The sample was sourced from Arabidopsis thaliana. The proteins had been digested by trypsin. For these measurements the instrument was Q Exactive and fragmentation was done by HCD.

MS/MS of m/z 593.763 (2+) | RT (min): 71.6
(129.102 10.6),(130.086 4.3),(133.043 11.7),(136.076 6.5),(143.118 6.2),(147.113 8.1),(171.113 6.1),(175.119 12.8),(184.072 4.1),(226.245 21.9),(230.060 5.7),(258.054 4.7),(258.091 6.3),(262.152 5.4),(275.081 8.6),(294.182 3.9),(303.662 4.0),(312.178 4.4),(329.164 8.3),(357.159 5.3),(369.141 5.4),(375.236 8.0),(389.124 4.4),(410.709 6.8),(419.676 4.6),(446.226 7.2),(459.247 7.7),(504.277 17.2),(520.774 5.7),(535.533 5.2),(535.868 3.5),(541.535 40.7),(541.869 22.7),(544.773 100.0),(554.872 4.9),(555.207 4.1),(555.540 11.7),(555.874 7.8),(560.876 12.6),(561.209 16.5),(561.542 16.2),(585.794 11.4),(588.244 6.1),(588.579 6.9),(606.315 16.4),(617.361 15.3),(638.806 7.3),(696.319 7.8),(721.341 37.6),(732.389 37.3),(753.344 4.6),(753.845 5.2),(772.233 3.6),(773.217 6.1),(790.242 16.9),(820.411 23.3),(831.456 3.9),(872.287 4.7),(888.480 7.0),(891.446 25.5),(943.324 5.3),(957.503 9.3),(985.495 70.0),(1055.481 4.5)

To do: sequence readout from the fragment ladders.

The 2+ precursor at m/z 593.763 corresponds to a neutral mass of 1185.511 Da.

From the C-terminus, the y series, with water plus one proton (19.018) as its origin:
y1 175.119: +156.101 = R
y2 262.152: +87.033 = S
y3 375.236: +113.084 = L/I
y4 504.277: +129.041 = E
y5 617.361: +113.084 = L/I
y6 732.389: +115.028 = D
y7 831.456: +99.067 = V
y8 888.480: +57.024 = G
y9 1055.481: +167.001 = S(+79.97)
MH+ - last y ion: 131.04 = M

The peptide comes out as MS[+79.9663]GVDLELSR, calculated mass 1185.510 Da. These steps cannot tell L from I.

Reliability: very high, 99%
Ions assigned:
175.12  y1
258.09  b3-H3PO4
262.15  y2
357.16  b4-H3PO4
375.24  y3
504.28  y4
544.77  precursor-H3PO4++
617.36  y5
732.39  y6
831.46  y7
888.48  y8
957.50  y9-H3PO4
1055.48  y9
Likely co-fragmented peptide: C[+57.0215]NNDNGDVAVDFFHR [z=3] - b2 275.08, y2 312.18, b3 389.12, y3 459.25, y4 606.32, y5 721.34, b7 790.24, y6 820.41, y7 891.45